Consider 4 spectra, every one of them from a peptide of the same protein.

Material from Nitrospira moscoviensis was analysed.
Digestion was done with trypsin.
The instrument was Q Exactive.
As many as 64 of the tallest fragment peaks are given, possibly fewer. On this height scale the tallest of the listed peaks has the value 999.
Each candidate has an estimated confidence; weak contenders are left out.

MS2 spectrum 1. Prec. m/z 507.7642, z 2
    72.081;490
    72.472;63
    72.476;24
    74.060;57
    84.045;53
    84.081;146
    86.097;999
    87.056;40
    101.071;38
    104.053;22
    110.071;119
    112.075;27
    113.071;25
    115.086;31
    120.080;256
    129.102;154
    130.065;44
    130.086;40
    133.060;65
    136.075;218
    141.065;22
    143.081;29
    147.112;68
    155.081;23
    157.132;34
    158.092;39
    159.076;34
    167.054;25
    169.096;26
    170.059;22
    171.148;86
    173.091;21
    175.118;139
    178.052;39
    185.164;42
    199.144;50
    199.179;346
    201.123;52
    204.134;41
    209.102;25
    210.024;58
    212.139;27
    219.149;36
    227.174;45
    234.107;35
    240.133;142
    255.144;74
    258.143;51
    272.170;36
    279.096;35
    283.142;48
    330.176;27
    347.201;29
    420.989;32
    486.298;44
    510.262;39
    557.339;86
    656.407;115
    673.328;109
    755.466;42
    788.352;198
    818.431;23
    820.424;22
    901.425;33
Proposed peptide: LIDYYTAR (99%)
Labelled peaks: y1 at 175.118, y3 at 347.201, y4 at 510.262, y5 at 673.328, y6 at 788.352, y7 at 901.425, b2 at 227.174, y1-NH3 at 158.092, y3-NH3 at 330.176, a2 at 199.179, internal TA-H2O at 155.081, internal TA at 173.091, internal DY at 279.096, imm. T at 74.060, imm. L/I at 86.097, imm. Y at 136.075

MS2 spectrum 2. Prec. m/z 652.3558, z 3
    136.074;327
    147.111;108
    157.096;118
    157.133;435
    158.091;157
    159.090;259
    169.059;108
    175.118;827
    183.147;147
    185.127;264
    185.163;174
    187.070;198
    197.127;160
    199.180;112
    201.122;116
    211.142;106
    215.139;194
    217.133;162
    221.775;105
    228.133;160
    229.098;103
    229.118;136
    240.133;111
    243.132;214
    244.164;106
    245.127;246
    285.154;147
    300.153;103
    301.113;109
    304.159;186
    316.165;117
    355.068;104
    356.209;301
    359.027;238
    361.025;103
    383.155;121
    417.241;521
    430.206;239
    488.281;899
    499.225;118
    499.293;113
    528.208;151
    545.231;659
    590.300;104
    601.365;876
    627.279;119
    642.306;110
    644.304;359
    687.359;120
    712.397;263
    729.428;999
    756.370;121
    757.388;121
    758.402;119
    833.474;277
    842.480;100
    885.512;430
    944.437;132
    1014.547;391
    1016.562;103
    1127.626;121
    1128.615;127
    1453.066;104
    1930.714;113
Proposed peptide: LAPFANDVLEGVQLALER (99%)
Labelled peaks: y1 at 175.118, y2 at 304.159, y3 at 417.241, y4 at 488.281, y5 at 601.365, y6 at 729.428, y8 at 885.512, y9 at 1014.547, y10 at 1127.626, b2 at 185.127, y1-NH3 at 158.091, y6-NH3 at 712.397, y6-H2O²⁺ at 356.209, a2 at 157.133, internal GV at 157.096, internal EG-H2O at 169.059, internal EG at 187.070, internal LE-CO at 215.139, internal PF-CO at 217.133, internal VQ at 228.133, internal LE at 243.132, internal PF at 245.127, internal GVQ at 285.154, internal LEG at 300.153, internal AND at 301.113, internal APF at 316.165, internal PFAN at 430.206, internal PFAND at 545.231, internal PFANDV at 644.304

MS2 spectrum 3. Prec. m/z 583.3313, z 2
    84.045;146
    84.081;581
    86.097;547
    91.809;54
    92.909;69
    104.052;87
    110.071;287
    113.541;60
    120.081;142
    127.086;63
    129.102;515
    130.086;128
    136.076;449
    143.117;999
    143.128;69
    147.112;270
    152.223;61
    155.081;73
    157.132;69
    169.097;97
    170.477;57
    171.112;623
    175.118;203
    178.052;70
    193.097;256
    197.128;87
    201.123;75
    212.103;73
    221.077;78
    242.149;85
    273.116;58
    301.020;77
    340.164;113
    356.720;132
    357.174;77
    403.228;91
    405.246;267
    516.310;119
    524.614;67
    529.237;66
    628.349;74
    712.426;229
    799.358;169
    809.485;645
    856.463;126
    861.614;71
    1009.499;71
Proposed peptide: AVADPPVLGQAK (99%)
Labelled peaks: y1 at 147.112, y4 at 403.228, y5 at 516.310, y7 at 712.426, y7²⁺ at 356.720, y8 at 809.485, y8²⁺ at 405.246, b2 at 171.112, b3 at 242.149, b4 at 357.174, y1-H2O at 129.102, y1-NH3 at 130.086, y2-NH3 at 201.123, a2 at 143.117, internal PV at 197.128, imm. Q-NH3 at 84.045, imm. K-NH3 at 84.081, imm. L/I at 86.097

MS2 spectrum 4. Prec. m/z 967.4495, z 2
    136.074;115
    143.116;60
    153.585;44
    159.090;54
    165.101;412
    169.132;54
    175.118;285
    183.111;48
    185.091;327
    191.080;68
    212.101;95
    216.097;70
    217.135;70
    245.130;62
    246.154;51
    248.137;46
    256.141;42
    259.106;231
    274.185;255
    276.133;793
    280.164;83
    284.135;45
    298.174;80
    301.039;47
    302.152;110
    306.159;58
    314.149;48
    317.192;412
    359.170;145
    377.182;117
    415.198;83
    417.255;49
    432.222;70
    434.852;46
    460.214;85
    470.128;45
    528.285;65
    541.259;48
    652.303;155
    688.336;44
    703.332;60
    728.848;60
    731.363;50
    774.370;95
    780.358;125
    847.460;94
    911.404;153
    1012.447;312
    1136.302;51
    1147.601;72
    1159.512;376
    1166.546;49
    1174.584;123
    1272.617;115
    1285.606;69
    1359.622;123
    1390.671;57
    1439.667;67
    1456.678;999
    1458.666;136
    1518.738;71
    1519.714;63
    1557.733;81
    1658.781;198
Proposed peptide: FQTTPSLFTMQGYDAAR (90%)
Labelled peaks: y1 at 175.118, y2 at 246.154, y3 at 317.192, y4 at 432.222, y6 at 652.303, y7 at 780.358, y8 at 911.404, y9 at 1012.447, y10 at 1159.512, y11 at 1272.617, y12 at 1359.622, y13 at 1456.678, y13²⁺ at 728.848, y14 at 1557.733, y15 at 1658.781, b2 at 276.133, b3 at 377.182, y4-NH3 at 415.198, y13-NH3 at 1439.667, b2-NH3 at 259.106, b3-H2O at 359.170, b4-H2O at 460.214, a2 at 248.137, internal PS at 185.091, internal PSL-H2O at 280.164, internal PSL at 298.174, imm. Y at 136.074

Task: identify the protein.
Putative Extracellular ligand-binding receptor (NITMOv2_3703, A0A0K2GGK7).

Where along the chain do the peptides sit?
AVADPPVLGQAK (42-53), LIDYYTAR (231-238), LAPFANDVLEGVQLALER (292-309), FQTTPSLFTMQGYDAAR (576-592).

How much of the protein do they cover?
8% of the protein: 55 of 651 residues.